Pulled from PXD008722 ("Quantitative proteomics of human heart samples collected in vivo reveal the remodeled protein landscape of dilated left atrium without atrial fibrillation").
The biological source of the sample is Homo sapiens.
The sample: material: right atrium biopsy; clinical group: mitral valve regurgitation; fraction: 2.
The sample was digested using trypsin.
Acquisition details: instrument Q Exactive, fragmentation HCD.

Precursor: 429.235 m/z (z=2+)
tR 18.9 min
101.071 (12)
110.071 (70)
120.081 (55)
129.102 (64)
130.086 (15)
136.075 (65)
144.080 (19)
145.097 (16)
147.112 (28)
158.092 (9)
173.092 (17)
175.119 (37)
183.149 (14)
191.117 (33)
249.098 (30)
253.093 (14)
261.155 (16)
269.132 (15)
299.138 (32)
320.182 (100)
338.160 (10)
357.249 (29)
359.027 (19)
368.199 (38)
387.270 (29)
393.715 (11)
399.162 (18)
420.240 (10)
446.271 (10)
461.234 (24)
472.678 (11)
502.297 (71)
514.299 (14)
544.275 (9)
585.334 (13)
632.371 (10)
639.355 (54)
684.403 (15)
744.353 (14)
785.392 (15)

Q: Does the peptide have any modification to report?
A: No.

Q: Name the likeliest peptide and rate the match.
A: AFHDLVR
Assignment confidence: 99%

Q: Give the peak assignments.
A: y1 +R = 175.119 | y3 +LV = 387.270 | y4 +D = 502.297 | y5 +H = 639.355 | y5++ = 320.182 | y6++ +F = 393.715 | y1-NH3 = 158.092 | b3-H2O = 338.160 | a2 = 191.117 | internal HD = 253.093 | imm(H) = 110.071 | imm(F) = 120.081

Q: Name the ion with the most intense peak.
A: The identity of the m/z 320.182 peak is y5++: the last 5 residues (HDLVR), charge 2+.